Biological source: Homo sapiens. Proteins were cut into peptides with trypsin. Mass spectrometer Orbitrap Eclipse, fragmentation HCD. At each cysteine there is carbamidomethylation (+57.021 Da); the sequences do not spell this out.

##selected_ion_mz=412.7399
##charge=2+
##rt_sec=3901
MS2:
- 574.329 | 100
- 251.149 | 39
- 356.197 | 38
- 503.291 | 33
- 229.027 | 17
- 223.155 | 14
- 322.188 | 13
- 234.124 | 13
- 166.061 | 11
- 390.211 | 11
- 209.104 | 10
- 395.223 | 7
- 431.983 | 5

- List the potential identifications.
  LHALGSAR
Match probability: 99%

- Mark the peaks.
  574.329 y6, 251.149 b2, 356.197 y7^2, 503.291 y5, 223.155 a2, 322.188 b3, 390.211 y4, 209.104 internal HA